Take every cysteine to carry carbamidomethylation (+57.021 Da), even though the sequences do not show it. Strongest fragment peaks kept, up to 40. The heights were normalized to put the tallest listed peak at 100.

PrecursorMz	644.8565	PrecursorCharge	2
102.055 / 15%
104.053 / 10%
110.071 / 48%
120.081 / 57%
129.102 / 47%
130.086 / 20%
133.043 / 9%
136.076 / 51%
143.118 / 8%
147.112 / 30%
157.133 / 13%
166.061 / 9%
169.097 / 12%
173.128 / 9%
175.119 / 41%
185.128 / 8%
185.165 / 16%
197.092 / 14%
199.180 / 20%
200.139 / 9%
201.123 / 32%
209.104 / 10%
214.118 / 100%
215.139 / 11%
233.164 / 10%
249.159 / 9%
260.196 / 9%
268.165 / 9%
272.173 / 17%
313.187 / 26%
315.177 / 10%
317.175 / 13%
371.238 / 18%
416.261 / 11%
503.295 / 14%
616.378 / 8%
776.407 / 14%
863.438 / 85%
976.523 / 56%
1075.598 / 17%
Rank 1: VNVISCLGLGTR - high
Formula: C54H97N17O17S | Calculated mass: 1287.6969 Da | Precursor mass error: +1.2 ppm | Share of listed intensity explained: 47% | Cleavages seen: 7 of 11 | Precursor neutral mass: 1287.698 Da | Residues whose order the peaks leave open: V1-N2, G8-T11
Peak identities:
- 133.043: imm C(cam)
- 173.128: int. IS-CO
- 175.119: y(1)
- 197.092: b(2)-NH3
- 201.123: int. IS
- 214.118: b(2)
- 313.187: b(3)
- 315.177: y(3)-H2O
- 503.295: y(5)
- 616.378: y(6)
- 776.407: y(7)
- 863.438: y(8)
- 976.523: y(9)
- 1075.598: y(10)

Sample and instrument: Source organism: Schistosoma mansoni. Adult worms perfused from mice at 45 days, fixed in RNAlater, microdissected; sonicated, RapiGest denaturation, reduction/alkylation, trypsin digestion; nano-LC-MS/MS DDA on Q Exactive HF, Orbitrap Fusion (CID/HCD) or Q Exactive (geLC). The peptides result from digestion with trypsin.